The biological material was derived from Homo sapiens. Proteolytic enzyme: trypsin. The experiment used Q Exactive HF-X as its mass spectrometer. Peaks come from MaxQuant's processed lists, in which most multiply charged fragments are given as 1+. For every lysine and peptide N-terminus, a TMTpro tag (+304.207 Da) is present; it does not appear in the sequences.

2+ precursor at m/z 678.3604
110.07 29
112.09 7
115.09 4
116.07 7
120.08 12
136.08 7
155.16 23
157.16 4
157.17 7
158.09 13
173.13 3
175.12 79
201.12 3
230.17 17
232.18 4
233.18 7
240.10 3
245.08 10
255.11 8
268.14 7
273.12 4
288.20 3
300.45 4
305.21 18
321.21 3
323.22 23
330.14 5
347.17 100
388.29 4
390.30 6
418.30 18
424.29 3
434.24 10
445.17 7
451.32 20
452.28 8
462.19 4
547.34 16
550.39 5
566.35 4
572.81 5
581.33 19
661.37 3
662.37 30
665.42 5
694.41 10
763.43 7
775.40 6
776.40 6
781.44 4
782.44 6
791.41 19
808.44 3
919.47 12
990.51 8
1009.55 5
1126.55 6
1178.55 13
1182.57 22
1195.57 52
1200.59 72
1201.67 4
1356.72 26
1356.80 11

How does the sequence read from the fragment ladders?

The neutral mass calculated from the precursor m/z 678.3604 and charge 2+ is 1354.706 Da.

y series, C-terminal end first, starting from the mass of water plus a proton (19.018):
y1 175.12: +156.10 = R
y3 347.17: +172.05 = a mass that would fit D + G
y4 462.19: +115.02 = D
y 775.40: +313.21 = residues left unassigned
The last y ion falls 580.31 short of MH+, which corresponds to a mass that would fit E + F, after taking off the terminal +304.21

The b series is read from the N-terminus and starts from a proton (1.007):
b1 452.28: +451.27 = F with the terminal +304.21
b2 581.33: +129.05 = E
b3 694.41: +113.08 = L/I
b4 781.44: +87.03 = S
b6 1009.55: +228.11 = a mass that would fit D + L/I, or E + V, or M + P
MH+ - H2O - last b ion: 328.15 = residues left unassigned

The complement of y 462.19 lies 113.09 from b 781.44: L/I

Result: FELSLD[gap 172.05]R, incomplete where a mass is shown. Each L may be isoleucine.

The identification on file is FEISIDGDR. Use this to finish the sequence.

GD accounts for the 172.05 gap (calc. 172.048).
The peptide's calculated mass is 1354.705 Da.

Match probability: 0.99
Annotated peaks:
347.17  y3
175.12  y1
581.33  b2
305.21  whole tag
158.09  y1-17
120.08  F immonium
694.41  b3
452.28  b1
763.43  b4-18
445.17  y4-17
112.09  R-17 immonium
775.40  y7
330.14  y3-17
1009.55  b6
781.44  b4
462.19  y4
273.12  y2-17
424.29  a1